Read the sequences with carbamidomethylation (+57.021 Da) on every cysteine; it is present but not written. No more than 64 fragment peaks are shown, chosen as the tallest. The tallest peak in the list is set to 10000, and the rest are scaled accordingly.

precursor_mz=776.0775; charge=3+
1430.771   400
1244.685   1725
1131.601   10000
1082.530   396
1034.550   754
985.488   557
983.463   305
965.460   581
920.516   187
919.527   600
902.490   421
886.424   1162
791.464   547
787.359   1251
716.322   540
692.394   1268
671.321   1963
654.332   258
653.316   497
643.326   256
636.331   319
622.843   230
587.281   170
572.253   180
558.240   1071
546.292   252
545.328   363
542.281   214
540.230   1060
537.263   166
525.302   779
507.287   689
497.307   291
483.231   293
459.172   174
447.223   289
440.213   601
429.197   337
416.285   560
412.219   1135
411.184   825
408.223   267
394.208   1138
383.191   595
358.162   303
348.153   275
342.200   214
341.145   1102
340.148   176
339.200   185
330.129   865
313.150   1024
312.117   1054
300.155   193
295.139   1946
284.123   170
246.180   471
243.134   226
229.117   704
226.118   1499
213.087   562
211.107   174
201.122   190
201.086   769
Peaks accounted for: [(201.086, "b2"), (201.122, "int EV-28"), (211.107, "int EV-18"), (213.087, "int PD"), (226.118, "int PQ"), (229.117, "int EV"), (243.134, "int EI"), (246.180, "y2"), (295.139, "int PQS-18"), (300.155, "int AEV"), (312.117, "b3-18"), (313.150, "int PQS"), (330.129, "b3"), (339.200, "int IPQ"), (340.148, "int EVE-18"), (341.145, "int PDQ"), (342.200, "int VEI"), (348.153, "int FEA"), (358.162, "int EVE"), (411.184, "b4-18"), (412.219, "int PQSV"), (416.285, "y4"), (429.197, "b4"), (440.213, "int PDQV"), (447.223, "int VFEA"), (525.302, "int PQSVL"), (540.230, "b5-18"), (545.328, "y5"), (558.240, "b5"), (587.281, "int PDQVF"), (622.843, "y11(2+)"), (643.326, "a6"), (653.316, "b6-18"), (671.321, "b6"), (692.394, "y6"), (716.322, "int PDQVFE"), (791.464, "y7"), (902.490, "y8-17"), (919.527, "y8"), (965.460, "b9-18"), (983.463, "b9"), (1034.550, "y9"), (1082.530, "b10"), (1131.601, "y10"), (1244.685, "y11"), (1430.771, "y13")]
Peptide: EAEVEIPQSVLPDQVFEAVVK
ID confidence: 99%
Formula: C105H168N24O35
Theoretical neutral mass: 2325.2104 Da
Bond coverage: 16 of 20
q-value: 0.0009
Protein match: Cytochrome f (petA, P26293)
Residues: 71-91
Observed mass: 2325.211 Da
Order not shown by the fragments: E1-A2, P7-Q8, A18-V19, V20-K21

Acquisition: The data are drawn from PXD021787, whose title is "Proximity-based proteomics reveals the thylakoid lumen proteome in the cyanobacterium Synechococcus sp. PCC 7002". The study covers Synechococcus sp. and Picosynechococcus sp. PCC 7002. APEX2 proximity labelling was used to map the thylakoid lumen proteome of the cyanobacterium Synechococcus sp. PCC 7002. Biotinylated proteins from cells expressing lumen-targeted PsbU-APEX2 were compared with those from cells expressing cytoplasmic GFP-APEX2 (two independent samples each) by label-free proteomics. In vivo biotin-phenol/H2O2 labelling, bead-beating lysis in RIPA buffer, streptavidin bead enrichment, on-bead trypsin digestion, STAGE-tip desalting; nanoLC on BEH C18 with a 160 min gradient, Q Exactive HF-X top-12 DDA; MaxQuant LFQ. Sample details: strain: PCC 7002; material: cells; medium: A+ medium, 37 °C, continuous light; treatment: biotin-phenol 2.5 mM 30 min then H2O2 10 mM 1 min (APEX2 labelling); extract: streptavidin enrichment of biotinylated proteins, on-bead trypsin digest. Proteins were proteolysed with trypsin. Source instrument: Q Exactive HF-X. Processing: isotope clusters collapsed and converted to charge 1; other peaks left as measured.